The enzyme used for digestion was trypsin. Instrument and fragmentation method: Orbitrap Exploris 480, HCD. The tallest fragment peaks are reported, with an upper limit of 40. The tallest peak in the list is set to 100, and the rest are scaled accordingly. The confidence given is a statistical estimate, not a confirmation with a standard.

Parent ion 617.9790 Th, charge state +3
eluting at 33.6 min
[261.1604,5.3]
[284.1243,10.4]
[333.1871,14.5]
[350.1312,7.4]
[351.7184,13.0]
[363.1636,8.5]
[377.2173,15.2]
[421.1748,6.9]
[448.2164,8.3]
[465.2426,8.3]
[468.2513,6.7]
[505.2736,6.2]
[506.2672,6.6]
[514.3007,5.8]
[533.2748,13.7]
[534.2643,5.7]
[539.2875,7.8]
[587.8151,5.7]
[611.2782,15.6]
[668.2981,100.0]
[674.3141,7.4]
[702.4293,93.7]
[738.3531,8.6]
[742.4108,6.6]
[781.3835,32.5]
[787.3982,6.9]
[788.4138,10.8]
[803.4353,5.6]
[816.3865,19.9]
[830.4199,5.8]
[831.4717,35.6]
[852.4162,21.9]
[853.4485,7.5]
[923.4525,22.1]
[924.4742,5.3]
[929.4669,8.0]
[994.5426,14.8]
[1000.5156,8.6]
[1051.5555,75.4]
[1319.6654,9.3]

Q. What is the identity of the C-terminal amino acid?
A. Arginine [R].

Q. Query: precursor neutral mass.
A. The neutral mass is 1850.915 Da, from (m/z − 1.00728) × 3.

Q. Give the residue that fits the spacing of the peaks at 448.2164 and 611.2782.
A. Observed difference: 163.0618. Matching residue: tyrosine (Y). Residue mass: 163.0633.

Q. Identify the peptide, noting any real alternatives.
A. AAYGAVPDALAALGYDSAR
Confidence in the match: 0.99

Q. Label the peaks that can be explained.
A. 668.2981 is y6; 781.3835 is y7; 923.4525 is y9; 852.4162 is y8; 816.3865 is b9; 611.2782 is y5; 333.1871 is y3; 533.2748 is b6; 284.1243 is internal PDA; 1319.6654 is y13; 1000.5156 is b11; 363.1636 is b4; 448.2164 is y4; 929.4669 is b10; 505.2736 is a6

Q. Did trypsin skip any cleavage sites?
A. Zero missed sites.

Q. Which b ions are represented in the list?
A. b4, b6, b9, b10 and b11.

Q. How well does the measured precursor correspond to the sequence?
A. Against the calculated m/z of 617.9794, the error is -0.6 ppm.